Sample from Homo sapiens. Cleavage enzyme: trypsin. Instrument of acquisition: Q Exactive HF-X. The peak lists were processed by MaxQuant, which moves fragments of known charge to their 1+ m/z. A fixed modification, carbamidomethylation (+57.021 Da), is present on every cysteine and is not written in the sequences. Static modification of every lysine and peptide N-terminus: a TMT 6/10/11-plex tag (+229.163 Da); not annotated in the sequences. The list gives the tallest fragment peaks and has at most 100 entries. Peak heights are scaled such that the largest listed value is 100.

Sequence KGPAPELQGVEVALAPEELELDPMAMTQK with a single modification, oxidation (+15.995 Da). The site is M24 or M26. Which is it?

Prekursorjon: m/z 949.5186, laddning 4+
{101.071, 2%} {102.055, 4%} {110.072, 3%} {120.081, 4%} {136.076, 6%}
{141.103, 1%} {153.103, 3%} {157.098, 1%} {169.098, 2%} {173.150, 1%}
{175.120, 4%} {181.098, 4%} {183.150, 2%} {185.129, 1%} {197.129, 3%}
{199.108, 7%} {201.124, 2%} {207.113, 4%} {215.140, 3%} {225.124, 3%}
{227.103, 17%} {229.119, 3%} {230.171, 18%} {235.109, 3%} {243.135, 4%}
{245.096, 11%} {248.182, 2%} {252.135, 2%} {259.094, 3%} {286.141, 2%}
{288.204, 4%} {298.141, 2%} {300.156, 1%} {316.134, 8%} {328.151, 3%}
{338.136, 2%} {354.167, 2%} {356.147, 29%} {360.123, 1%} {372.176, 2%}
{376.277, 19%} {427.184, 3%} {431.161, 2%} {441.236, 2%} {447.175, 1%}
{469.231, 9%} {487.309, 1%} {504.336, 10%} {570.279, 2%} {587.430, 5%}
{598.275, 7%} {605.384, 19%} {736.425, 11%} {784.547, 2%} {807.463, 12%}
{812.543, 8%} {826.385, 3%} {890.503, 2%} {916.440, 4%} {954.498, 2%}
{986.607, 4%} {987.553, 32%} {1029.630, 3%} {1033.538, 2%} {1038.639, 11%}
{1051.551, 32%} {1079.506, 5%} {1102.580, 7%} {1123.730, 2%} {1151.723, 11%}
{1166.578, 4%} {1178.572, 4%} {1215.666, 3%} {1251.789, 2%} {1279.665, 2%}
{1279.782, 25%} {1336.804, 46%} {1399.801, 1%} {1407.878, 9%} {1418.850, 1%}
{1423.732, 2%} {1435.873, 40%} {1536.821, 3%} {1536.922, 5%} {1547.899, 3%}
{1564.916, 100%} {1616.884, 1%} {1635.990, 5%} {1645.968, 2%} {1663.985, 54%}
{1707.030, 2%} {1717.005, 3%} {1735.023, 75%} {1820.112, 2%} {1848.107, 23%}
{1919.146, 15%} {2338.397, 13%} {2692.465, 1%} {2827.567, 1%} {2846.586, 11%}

It is M24, and not M26, that fits y4 at 736.425 and y5 at 807.463. The site of modification is M24; the peptide is KGPAPELQGVEVALAPEELELDPM[+15.9949]AMTQK.

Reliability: 99%
Peaks accounted for:
- imm. Q, 101.071
- imm. E, 102.055
- int. PA-28, 141.103
- int. GV, 157.098
- int. PA, 169.098
- int. AL, 185.129
- int. PE-28, 199.108
- int. VE-28, 201.124
- int. EL-28, 215.140
- int. EL-18, 225.124
- int. PE, 227.103
- int. VE, 229.119
- tag ion, 230.171
- int. EL, 243.135
- int. PM[+15.9949], 245.096
- int. EE, 259.094
- int. GVE, 286.141
- int. APE, 298.141
- int. EVA, 300.156
- int. PM[+15.9949]A, 316.134
- int. PEE-18, 338.136
- int. EEL-18, 354.167
- int. PEE, 356.147
- int. DPM[+15.9949], 360.123
- int. EEL, 372.176
- y1, 376.277
- int. APEE, 427.184
- int. DPM[+15.9949]A, 431.161
- int. PM[+15.9949]AM, 447.175
- int. PEEL, 469.231
- y2-17, 487.309
- y2, 504.336
- b1, 587.430
- int. PEELE, 598.275
- y3, 605.384
- y4, 736.425
- a4, 784.547
- y5, 807.463
- b4, 812.543
- y6-64, 890.503
- y6, 954.498
- y7-64, 987.553
- y7-18, 1033.538
- b6, 1038.639
- y7, 1051.551
- y8-64, 1102.580
- a7, 1123.730
- b7, 1151.723
- y8, 1166.578
- y9-64, 1215.666
- a8, 1251.789
- y9, 1279.665
- b8, 1279.782
- b9, 1336.804
- a10, 1407.878
- b10-17, 1418.850
- b10, 1435.873
- a11, 1536.922
- b11-17, 1547.899
- b11, 1564.916
- a12, 1635.990
- b12-18, 1645.968
- b12, 1663.985
- a13, 1707.030
- b13-18, 1717.005
- b13, 1735.023
- a14, 1820.112
- b14, 1848.107
- b15, 1919.146